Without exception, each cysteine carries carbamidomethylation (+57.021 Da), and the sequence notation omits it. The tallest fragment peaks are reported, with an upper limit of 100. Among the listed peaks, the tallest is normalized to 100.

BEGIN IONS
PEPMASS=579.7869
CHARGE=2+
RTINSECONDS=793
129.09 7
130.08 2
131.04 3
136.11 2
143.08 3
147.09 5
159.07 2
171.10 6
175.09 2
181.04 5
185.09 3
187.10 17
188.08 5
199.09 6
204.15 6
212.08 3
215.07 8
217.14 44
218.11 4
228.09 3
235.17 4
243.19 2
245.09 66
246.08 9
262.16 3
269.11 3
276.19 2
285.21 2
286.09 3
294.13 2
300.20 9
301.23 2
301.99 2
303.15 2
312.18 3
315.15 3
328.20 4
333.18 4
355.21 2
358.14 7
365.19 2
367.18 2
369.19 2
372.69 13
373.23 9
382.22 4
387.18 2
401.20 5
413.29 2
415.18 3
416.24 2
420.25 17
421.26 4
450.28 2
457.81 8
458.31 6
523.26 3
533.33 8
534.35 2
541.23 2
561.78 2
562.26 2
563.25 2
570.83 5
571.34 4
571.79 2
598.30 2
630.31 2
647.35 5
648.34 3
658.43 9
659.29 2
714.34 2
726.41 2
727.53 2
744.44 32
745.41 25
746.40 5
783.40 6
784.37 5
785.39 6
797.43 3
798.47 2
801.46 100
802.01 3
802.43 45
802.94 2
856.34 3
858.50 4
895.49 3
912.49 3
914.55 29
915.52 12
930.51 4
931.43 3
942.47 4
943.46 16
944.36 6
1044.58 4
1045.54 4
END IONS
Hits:
- DEIGPNLSEGK	secure
Chemical formula: C48H79N13O20 | Intensity explained: 54% | From protein: Ketol-acid reductoisomerase (NADP(+)) (ilvC, A9A2E4) | Organism: Nitrosopumilus maritimus | Precursor neutral mass: 1157.559 Da
Fragment ions: 801.46 is y8, 245.09 is b2, 217.14 is a2, 744.44 is y7, 914.55 is y9, 187.10 is y2-17, 420.25 is y4, 372.69 is y7^2+, 915.52 is y9 isotope, 533.33 is y5, 457.81 is y9^2+, 358.14 is b3, 129.09 is y1-18, 783.40 is y8-18, 204.15 is y2, 147.09 is y1, 647.35 is y6, 333.18 is y3, 421.26 is y4 isotope, 415.18 is b4, 387.18 is a4, 630.31 is y6-17, 534.35 is y5 isotope, 726.41 is y7-18

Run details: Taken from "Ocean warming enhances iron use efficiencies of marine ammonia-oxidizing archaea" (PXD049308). The material is from Nitrosopumilus maritimus SCM1. Experimental condition: strain: SCM1; material: whole cells; medium: trace metal clean medium with 1 mM ammonia. The protease here was trypsin. Source instrument: Orbitrap Fusion. Fragment tolerance: 0.5 m/z.